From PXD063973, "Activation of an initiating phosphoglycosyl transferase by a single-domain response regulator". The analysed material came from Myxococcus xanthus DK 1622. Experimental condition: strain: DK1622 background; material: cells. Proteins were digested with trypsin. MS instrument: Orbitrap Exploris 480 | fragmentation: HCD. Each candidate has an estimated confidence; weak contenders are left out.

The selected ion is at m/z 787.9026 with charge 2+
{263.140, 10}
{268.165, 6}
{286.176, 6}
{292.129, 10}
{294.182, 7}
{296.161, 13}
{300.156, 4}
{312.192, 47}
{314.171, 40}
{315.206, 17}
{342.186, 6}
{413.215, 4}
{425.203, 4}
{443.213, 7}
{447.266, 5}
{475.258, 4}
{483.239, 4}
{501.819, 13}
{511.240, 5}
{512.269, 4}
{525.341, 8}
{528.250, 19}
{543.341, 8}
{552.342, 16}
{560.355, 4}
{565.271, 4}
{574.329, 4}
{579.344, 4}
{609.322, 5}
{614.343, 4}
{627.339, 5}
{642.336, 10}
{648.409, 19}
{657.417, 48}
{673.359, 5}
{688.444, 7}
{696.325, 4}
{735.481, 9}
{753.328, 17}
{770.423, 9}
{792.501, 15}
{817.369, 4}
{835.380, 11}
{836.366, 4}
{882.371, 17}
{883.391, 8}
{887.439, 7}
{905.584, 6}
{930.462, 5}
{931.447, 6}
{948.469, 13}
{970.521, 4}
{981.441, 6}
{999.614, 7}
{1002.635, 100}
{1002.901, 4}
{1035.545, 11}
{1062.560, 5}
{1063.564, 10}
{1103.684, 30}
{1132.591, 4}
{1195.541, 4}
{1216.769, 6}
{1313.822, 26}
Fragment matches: 314.171 -> y3, 296.161 -> y3-H2O, 948.469 -> b8, 835.380 -> b7, 292.129 -> b2, 443.213 -> y4, 931.447 -> b8-NH3, 627.339 -> y6, 930.462 -> b8-H2O, 609.322 -> y6-H2O, 817.369 -> b7-H2O, 425.203 -> y4-H2O, 1132.591 -> b10
Assignment: YQTELEALLAEPTP, good, 90%
Calculated mass: 1573.7876 Da; Intensity explained: 17%; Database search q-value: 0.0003; Source protein: Thioredoxin family protein (MXAN_1913, Q1DB16); Residues: 123-136; Residues the ladder does not order: Y1-Q2, T3-A7, L9-A10, P12-P14